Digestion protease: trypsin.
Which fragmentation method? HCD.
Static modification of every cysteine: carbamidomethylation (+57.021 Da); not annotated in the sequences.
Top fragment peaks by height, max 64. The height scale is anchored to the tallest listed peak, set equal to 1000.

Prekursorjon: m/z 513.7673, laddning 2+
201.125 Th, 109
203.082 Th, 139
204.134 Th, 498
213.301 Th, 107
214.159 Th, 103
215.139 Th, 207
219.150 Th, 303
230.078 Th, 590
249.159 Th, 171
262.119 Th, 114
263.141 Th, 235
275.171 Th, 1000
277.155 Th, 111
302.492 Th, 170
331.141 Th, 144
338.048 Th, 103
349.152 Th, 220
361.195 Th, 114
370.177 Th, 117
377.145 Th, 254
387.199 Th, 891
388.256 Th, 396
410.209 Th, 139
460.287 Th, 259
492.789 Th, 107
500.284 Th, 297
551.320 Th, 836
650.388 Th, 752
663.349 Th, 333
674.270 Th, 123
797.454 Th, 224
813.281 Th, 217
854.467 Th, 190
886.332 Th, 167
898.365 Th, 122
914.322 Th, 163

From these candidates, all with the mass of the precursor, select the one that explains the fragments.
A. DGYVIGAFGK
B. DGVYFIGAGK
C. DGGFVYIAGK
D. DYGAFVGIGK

The peptide is DGGFVYIAGK (C).

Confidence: almost certain, 99%
Explained peaks: 204.13 -> y2+ | 230.08 -> b3+ | 249.16 -> int. YI-CO | 262.12 -> int. GGF | 263.14 -> int. VY | 275.17 -> y3+ | 277.16 -> int. YI | 349.15 -> a4+ | 377.15 -> b4+ | 388.26 -> y4+ | 410.21 -> int. FVY | 551.32 -> y5+ | 650.39 -> y6+ | 797.45 -> y7+